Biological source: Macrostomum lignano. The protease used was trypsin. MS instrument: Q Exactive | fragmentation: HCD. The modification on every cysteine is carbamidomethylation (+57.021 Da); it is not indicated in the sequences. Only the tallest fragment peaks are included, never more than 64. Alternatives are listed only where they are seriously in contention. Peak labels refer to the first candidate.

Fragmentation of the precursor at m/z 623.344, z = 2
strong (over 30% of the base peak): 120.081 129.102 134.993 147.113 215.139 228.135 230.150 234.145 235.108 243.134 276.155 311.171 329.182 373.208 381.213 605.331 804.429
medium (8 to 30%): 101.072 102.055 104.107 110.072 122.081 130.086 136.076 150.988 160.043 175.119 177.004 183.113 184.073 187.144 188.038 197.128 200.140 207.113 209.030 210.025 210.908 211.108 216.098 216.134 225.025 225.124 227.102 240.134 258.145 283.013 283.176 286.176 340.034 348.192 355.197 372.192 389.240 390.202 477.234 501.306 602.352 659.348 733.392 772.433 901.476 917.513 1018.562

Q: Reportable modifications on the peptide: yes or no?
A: No, none to report.

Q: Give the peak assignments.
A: 147.113 y1 +K; 276.155 y2 +E; 373.208 y3 +P; 501.306 y4 +K; 602.352 y5 +T; 733.392 y6 +M; 804.429 y7 +A; 917.513 y8 +L; 1018.562 y9 +T; 228.135 b2 +LN; 329.182 b3 +T; 129.102 y1-H2O; 130.086 y1-NH3; 258.145 y2-H2O; 355.197 y3-H2O; 211.108 b2-NH3; 311.171 b3-H2O; 200.140 a2; 286.176 internal TLA; 102.055 immonium E

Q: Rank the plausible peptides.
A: LNTLAMTKPEK 90%